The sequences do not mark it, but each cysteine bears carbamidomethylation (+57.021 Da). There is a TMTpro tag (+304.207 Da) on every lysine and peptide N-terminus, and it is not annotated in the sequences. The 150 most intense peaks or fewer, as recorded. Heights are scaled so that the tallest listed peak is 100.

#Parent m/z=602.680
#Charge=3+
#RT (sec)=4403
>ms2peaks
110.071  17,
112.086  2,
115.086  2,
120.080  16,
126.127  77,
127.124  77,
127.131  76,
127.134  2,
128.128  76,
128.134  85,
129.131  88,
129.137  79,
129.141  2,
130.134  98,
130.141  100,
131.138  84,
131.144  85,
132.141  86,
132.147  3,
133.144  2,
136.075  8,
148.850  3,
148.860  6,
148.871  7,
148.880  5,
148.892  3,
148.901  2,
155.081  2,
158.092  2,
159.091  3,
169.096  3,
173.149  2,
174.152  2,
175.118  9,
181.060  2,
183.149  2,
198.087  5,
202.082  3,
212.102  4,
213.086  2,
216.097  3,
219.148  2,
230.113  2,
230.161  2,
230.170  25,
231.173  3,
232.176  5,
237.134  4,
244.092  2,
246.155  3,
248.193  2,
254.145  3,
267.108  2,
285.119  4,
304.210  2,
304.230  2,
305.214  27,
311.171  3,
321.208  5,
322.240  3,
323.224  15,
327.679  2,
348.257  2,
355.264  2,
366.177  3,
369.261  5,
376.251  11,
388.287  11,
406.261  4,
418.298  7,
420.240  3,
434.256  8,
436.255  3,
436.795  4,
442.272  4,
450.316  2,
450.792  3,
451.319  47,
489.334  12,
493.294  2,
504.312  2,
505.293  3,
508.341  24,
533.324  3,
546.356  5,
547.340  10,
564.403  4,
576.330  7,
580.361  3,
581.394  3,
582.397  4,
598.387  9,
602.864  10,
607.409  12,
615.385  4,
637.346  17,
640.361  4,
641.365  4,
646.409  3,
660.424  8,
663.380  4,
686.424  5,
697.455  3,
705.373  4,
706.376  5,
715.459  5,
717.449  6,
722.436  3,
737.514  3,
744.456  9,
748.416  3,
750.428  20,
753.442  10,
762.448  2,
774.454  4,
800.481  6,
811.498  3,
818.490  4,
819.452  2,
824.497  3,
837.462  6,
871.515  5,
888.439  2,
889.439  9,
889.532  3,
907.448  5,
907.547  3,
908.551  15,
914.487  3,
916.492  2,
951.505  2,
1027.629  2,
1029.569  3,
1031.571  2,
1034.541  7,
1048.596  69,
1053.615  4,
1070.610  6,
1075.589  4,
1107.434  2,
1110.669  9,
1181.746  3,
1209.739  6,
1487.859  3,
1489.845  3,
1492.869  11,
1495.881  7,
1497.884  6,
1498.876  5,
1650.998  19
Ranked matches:
1) TSSGLSNTFVGK (confidence 99%)
Modifications: only the fixed ones
Intensity explained: 65%
Bonds covered: 9 of 11
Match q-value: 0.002
Taxon: Mus musculus
Observed mass: 1805.018 Da
Order taken from the database: S3-G4, T8-F9
What each peak is: 120.080 (imm F); 126.127 (reporter ion); 127.124 (reporter ion); 127.131 (reporter ion); 127.134 (reporter ion); 128.128 (reporter ion); 128.134 (reporter ion); 129.131 (reporter ion); 129.137 (reporter ion); 129.141 (reporter ion); 130.134 (reporter ion); 130.141 (reporter ion); 131.138 (reporter ion); 131.144 (reporter ion); 132.141 (reporter ion); 132.147 (reporter ion); 133.144 (reporter ion); 304.210 (y3++); 305.214 (cleaved tag); 406.261 (b1); 451.319 (y1); 493.294 (b2); 508.341 (y2); 607.409 (y3); 637.346 (b4); 722.436 (a5); 750.428 (b5); 819.452 (b6-H2O); 837.462 (b6); 951.505 (b7); 1034.541 (b8-H2O)

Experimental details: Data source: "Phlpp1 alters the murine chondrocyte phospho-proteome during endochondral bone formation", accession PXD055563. The specimen is from Mus musculus. Proteolysis was carried out with trypsin. Instrument of acquisition: Orbitrap Fusion Lumos.